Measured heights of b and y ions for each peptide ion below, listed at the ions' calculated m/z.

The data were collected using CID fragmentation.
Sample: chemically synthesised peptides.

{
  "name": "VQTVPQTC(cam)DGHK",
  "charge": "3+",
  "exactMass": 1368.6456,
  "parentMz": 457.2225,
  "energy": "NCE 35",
  "data": [[228.1343, 0.25, "b2"], [329.1819, 0.03, "b3"], [341.1932, 0.02, "y3"], [359.1529, 0.02, "y6^2"], [428.2504, 0.03, "b4"], [471.7085, 0.67, "y8^2"], [521.2427, 0.14, "y9^2"], [571.7666, 1.00, "y10^2"], [612.2773, 0.02, "b11^2"], [616.2508, 0.03, "y5"], [635.7959, 0.16, "y11^2"], [717.2985, 0.06, "y6"], [942.4098, 0.08, "y8"]]
}

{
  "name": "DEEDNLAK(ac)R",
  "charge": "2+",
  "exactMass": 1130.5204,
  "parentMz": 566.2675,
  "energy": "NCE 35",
  "data": [[175.1190, 0.10, "y1"], [245.0768, 0.24, "b2"], [345.2245, 0.34, "y2"], [374.1194, 0.12, "b3"], [416.2616, 1.00, "y3"], [444.2327, 0.20, "y7^2"], [489.1464, 0.11, "b4"], [508.7540, 0.03, "y8^2"], [529.3456, 0.25, "y4"], [603.1893, 0.09, "b5"], [643.3886, 0.25, "y5"], [716.2733, 0.36, "b6"], [758.4155, 0.40, "y6"], [787.3104, 0.10, "b7"], [887.4581, 0.40, "y7"], [957.4160, 0.16, "b8"]]
}

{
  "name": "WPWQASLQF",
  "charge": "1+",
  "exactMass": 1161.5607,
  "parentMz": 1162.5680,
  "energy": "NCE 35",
  "data": [[407.2289, 0.03, "y3"], [470.2187, 0.06, "b3"], [494.2609, 0.01, "y4"], [565.2980, 0.01, "y5"], [598.2772, 0.32, "b4"], [669.3143, 0.22, "b5"], [693.3566, 0.04, "y6"], [756.3464, 0.11, "b6"], [869.4304, 0.55, "b7"], [879.4359, 0.01, "y7"], [976.4887, 0.11, "y8"], [997.4890, 1.00, "b8"]]
}

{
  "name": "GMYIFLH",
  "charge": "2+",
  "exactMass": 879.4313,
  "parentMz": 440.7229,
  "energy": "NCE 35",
  "data": [[156.0768, 0.01, "y1"], [189.0692, 0.23, "b2"], [269.1608, 0.05, "y2"], [346.6920, 0.36, "y5^2"], [352.1326, 0.25, "b3"], [412.2122, 0.05, "y6^2"], [416.2292, 0.31, "y3"], [465.2166, 0.14, "b4"], [529.3133, 0.39, "y4"], [612.2850, 0.03, "b5"], [692.3766, 1.00, "y5"], [725.3691, 0.02, "b6"]]
}

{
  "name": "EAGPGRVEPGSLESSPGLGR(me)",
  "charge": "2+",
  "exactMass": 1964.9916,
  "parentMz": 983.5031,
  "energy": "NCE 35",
  "data": [[416.2616, 0.02, "y4"], [513.3143, 0.10, "y5"], [568.2838, 0.05, "b6"], [600.3464, 0.06, "y6"], [640.3175, 0.01, "b13^2"], [650.3306, 0.01, "y13^2"], [667.3522, 0.09, "b7"], [687.3784, 0.29, "y7"], [777.9153, 0.13, "y15^2"], [796.3948, 0.45, "b8"], [806.4261, 0.01, "y16^2"], [816.4210, 0.04, "y8"], [854.9525, 0.05, "y17^2"], [883.4632, 0.19, "y18^2"], [918.9818, 1.00, "y19^2"], [929.5051, 0.05, "y9"], [950.4690, 0.12, "b10"], [1016.5371, 0.03, "y10"], [1037.5011, 0.02, "b11"], [1073.5586, 0.03, "y11"], [1150.5851, 0.03, "b12"], [1170.6113, 0.83, "y12"], [1279.6277, 0.27, "b13"], [1299.6539, 0.09, "y13"], [1366.6598, 0.05, "b14"], [1398.7223, 0.12, "y14"], [1453.6918, 0.13, "b15"], [1607.7660, 0.02, "b17"], [1777.8715, 0.06, "b19"]]
}

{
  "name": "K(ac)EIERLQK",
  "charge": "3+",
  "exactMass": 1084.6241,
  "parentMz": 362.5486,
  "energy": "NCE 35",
  "data": [[147.1128, 0.09, "y1"], [272.6819, 0.23, "y4^2"], [300.1554, 0.19, "b2"], [337.2032, 0.14, "y5^2"], [349.6952, 0.10, "b5^2"], [388.2554, 0.02, "y3"], [393.7452, 1.00, "y6^2"], [406.2372, 0.07, "b6^2"], [413.2395, 0.09, "b3"], [458.2665, 0.57, "y7^2"], [470.2665, 0.19, "b7^2"], [542.2820, 0.03, "b4"], [544.3566, 0.02, "y4"], [673.3992, 0.02, "y5"], [698.3832, 0.02, "b5"], [811.4672, 0.05, "b6"]]
}

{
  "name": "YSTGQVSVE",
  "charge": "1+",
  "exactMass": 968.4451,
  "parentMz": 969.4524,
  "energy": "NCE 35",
  "data": [[334.1609, 0.01, "y3"], [352.1503, 0.01, "b3"], [409.1718, 0.03, "b4"], [433.2293, 0.07, "y4"], [537.2303, 0.17, "b5"], [561.2878, 0.05, "y5"], [618.3093, 0.34, "y6"], [636.2988, 0.55, "b6"], [719.3570, 0.20, "y7"], [723.3308, 0.28, "b7"], [822.3992, 1.00, "b8"]]
}

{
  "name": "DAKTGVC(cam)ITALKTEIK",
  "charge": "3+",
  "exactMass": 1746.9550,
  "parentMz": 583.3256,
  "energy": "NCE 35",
  "data": [[187.0713, 0.01, "b2"], [260.1969, 0.33, "y2"], [315.1663, 0.04, "b3"], [366.2367, 0.04, "y6^2"], [389.2395, 0.02, "y3"], [401.7553, 0.03, "y7^2"], [416.2140, 0.08, "b4"], [423.2129, 0.01, "b8^2"], [452.2791, 0.14, "y8^2"], [473.2354, 0.07, "b5"], [490.2871, 0.12, "y4"], [508.8211, 0.04, "y9^2"], [509.2553, 0.04, "b10^2"], [565.7974, 0.14, "b11^2"], [572.3038, 0.14, "b6"], [588.8365, 0.02, "y10^2"], [618.3821, 0.15, "y5"], [629.8448, 0.02, "b12^2"], [638.3707, 0.04, "y11^2"], [666.8814, 0.25, "y12^2"], [680.3687, 0.04, "b13^2"], [717.4053, 1.00, "y13^2"], [731.4662, 0.18, "y6"], [732.3345, 0.15, "b7"], [744.8900, 0.51, "b14^2"], [781.4528, 0.21, "y14^2"], [801.4320, 0.10, "b15^2"], [802.5033, 0.19, "y7"], [845.4186, 0.07, "b8"], [903.5510, 0.20, "y8"], [946.4662, 0.02, "b9"], [1016.6350, 0.05, "y9"], [1017.5034, 0.05, "b10"], [1130.5874, 0.08, "b11"], [1176.6656, 0.02, "y10"]]
}

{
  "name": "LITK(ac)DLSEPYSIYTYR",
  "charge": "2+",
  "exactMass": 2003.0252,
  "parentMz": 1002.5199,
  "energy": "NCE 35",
  "data": [[338.1823, 0.02, "y2"], [439.2299, 0.08, "y3"], [498.3286, 0.01, "b4"], [596.2877, 0.01, "y9^2"], [602.2933, 0.29, "y4"], [613.3555, 0.06, "b5"], [715.3774, 0.06, "y5"], [726.4396, 0.07, "b6"], [802.4094, 0.10, "y6"], [813.4716, 0.06, "b7"], [838.9119, 0.03, "y13^2"], [889.4358, 0.14, "y14^2"], [942.5142, 0.18, "b8"], [965.4727, 0.02, "y7"], [1062.5255, 1.00, "y8"], [1191.5681, 0.24, "y9"], [1202.6304, 0.03, "b10"], [1278.6001, 0.29, "y10"], [1289.6624, 0.02, "b11"], [1391.6842, 0.08, "y11"], [1402.7465, 0.05, "b12"], [1506.7111, 0.10, "y12"], [1565.8097, 0.02, "b13"]]
}

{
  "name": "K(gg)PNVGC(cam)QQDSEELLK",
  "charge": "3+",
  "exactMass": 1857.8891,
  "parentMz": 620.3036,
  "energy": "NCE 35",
  "data": [[260.1969, 0.08, "y2"], [305.6690, 0.04, "b5^2"], [340.1979, 0.09, "b2"], [359.7027, 0.01, "y6^2"], [373.2809, 0.10, "y3"], [385.6843, 0.14, "b6^2"], [417.2162, 0.02, "y7^2"], [449.7136, 0.26, "b7^2"], [454.2408, 0.09, "b3"], [481.2455, 0.11, "y8^2"], [502.3235, 0.13, "y4"], [513.7429, 0.60, "b8^2"], [545.2748, 0.20, "y9^2"], [553.3093, 0.37, "b4"], [571.2564, 0.62, "b9^2"], [610.3307, 0.31, "b5"], [614.7724, 0.02, "b10^2"], [631.3661, 0.14, "y5"], [653.8008, 0.16, "y11^2"], [679.2937, 0.08, "b11^2"], [703.3350, 0.07, "y12^2"], [718.3981, 0.47, "y6"], [743.8150, 0.10, "b12^2"], [760.3565, 0.08, "y13^2"], [770.3614, 0.27, "b6"], [800.3570, 0.20, "b13^2"], [808.8829, 0.10, "y14^2"], [833.4251, 1.00, "y7"], [856.8990, 0.26, "b14^2"], [898.4200, 0.14, "b7"], [961.4836, 0.36, "y8"], [1026.4785, 0.02, "b8"], [1089.5422, 0.08, "y9"]]
}

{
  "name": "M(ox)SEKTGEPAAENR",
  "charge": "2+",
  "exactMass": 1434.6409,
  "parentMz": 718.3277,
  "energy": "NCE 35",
  "data": [[235.0747, 0.06, "b2"], [289.1619, 0.12, "y2"], [364.1173, 0.15, "b3"], [418.2045, 0.05, "y3"], [474.2106, 0.03, "b9^2"], [489.2416, 0.08, "y4"], [492.2122, 0.05, "b4"], [509.7291, 0.01, "b10^2"], [536.7727, 0.12, "y10^2"], [560.2787, 0.04, "y5"], [593.2599, 0.12, "b5"], [601.2940, 0.06, "y11^2"], [644.8101, 0.03, "y12^2"], [650.2814, 0.05, "b6"], [657.3315, 1.00, "y6"], [779.3240, 0.25, "b7"], [786.3741, 0.08, "y7"], [843.3955, 0.51, "y8"], [944.4432, 0.55, "y9"], [947.4139, 0.05, "b9"], [1018.4510, 0.02, "b10"], [1072.5382, 0.16, "y10"], [1147.4935, 0.10, "b11"], [1201.5808, 0.02, "y11"], [1261.5365, 0.04, "b12"]]
}